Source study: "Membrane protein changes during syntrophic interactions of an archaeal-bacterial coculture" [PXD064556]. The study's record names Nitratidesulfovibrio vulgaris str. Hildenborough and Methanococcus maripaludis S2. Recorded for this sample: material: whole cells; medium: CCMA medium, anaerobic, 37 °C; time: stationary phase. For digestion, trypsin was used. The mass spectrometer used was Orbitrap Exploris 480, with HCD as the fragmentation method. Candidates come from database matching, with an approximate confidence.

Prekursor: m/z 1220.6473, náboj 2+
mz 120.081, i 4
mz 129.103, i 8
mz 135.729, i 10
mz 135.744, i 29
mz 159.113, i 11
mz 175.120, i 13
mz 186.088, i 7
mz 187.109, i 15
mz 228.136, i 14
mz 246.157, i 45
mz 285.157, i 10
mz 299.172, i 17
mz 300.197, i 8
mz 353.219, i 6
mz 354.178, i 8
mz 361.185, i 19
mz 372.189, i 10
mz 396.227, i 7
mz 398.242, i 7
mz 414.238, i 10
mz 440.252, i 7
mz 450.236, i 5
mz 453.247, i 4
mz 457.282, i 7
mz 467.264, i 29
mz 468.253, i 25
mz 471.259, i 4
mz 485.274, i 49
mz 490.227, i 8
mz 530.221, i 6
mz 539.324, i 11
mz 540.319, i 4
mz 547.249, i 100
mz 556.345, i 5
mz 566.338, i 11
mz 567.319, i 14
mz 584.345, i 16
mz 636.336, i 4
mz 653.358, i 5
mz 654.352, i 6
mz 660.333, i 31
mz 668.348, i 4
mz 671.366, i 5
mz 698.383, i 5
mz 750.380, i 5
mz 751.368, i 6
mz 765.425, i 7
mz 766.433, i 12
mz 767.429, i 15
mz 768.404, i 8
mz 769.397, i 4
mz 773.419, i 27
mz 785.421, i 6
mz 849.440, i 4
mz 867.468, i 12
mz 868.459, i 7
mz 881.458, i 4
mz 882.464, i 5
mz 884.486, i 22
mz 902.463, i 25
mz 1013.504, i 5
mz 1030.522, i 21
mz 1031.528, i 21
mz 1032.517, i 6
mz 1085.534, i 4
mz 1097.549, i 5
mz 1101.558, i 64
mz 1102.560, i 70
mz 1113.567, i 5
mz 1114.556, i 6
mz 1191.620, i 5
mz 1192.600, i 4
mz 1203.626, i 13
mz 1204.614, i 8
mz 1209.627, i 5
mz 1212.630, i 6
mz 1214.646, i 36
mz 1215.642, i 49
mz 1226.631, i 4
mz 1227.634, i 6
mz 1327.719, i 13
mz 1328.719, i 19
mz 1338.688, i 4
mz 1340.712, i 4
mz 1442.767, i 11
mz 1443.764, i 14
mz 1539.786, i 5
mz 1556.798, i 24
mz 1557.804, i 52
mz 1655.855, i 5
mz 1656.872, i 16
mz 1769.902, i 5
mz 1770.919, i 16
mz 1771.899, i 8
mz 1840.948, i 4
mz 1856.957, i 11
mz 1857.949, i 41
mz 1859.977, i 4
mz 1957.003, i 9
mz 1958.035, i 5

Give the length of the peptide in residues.
The peptide is 23 residues long.

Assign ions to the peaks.
547.249,y5
1102.560,y10+i
1101.558,y10
485.274,b5
1215.642,y11+i
246.157,y2
1214.646,y11
660.333,y6
467.264,b5-18
773.419,y7
468.253,b5-17
902.463,y8
1556.798,y14
884.486,b9
1031.528,y9+i
1030.522,y9
361.185,y3
1328.719,y12+i
299.172,internal LNA
584.345,b6
187.109,b2
228.136,internal LN
567.319,b6-17
1443.764,y13+i
1327.719,y12
175.120,y1
867.468,b9-17
1856.957,y17
1442.767,y13
566.338,b6-18
159.113,a2
414.238,b4
285.157,internal NAV
372.189,internal NAVS
300.197,b3
490.227,y4
398.242,internal VLNA
457.282,a5
396.227,b4-18
186.088,internal NA
654.352,b7-17
530.221,y5-17
785.421,b8
1227.634,b12+i
556.345,a6
1209.627,b12-17
1655.855,y15
653.358,b7-18
1113.567,b11
1013.504,y9-17
1539.786,y14-17
671.366,b7
1769.902,y16
1226.631,b12

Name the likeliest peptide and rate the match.
SVLNAVSNVNDIIAQELIGEDAR
How sure: 0.99

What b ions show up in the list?
b2, b3, b4, b5, b6, b7, b8, b9, b11 and b12.

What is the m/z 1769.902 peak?
That peak, m/z 1769.902, is y16: the last 16 residues (NVNDIIAQELIGEDAR), charge 1+.

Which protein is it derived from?
Enolase (eno, Q6M075, Methanococcus maripaludis), residues 65 to 87.